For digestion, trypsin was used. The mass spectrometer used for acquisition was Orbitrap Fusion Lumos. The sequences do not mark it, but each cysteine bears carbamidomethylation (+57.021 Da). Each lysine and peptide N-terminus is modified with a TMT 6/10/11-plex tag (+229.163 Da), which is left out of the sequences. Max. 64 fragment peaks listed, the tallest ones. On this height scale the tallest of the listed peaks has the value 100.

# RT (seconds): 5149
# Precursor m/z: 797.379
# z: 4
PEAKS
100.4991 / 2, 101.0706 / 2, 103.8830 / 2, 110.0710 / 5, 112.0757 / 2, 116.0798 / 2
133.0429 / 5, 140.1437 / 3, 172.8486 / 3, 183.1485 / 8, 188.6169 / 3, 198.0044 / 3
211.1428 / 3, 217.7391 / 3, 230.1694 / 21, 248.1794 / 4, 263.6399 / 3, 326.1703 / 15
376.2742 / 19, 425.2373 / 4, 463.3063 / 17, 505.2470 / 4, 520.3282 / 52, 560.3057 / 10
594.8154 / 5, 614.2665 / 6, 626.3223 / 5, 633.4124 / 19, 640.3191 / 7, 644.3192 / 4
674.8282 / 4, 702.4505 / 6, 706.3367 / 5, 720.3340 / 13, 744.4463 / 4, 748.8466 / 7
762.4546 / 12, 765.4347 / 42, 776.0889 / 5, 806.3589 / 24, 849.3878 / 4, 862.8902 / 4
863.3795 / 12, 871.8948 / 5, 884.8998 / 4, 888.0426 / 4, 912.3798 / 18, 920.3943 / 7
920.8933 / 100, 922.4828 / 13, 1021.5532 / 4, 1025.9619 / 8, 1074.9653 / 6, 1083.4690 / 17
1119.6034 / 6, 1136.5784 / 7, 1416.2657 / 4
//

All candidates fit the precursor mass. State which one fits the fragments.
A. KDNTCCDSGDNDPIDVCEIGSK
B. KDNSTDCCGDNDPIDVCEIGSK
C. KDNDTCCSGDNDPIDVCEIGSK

The answer is B. Matched b and y ions stand at 16 for A, 19 for B and 16 for C.

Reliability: 0.99
Peak annotations:
mz,ion
376.2742,y1
463.3063,y2
520.3282,y3
633.4124,y4
762.4546,y5
922.4828,y6
1021.5532,y7
1136.5784,y8
702.4505,b2
1119.6034,b6
560.3057,b6 2+
640.3191,b7 2+
720.3340,b8 2+
748.8466,b9 2+
806.3589,b10 2+
863.3795,b11 2+
920.8933,b12 2+
1025.9619,b14 2+
1083.4690,b15 2+
744.4463,y5-H2O
912.3798,b12-NH3 2+
1074.9653,b15-NH3 2+
183.1485,PI-CO internal
211.1428,PI internal
326.1703,DPI internal
425.2373,PIDV internal
133.0429,immonium C(cam)
230.1694,intact tag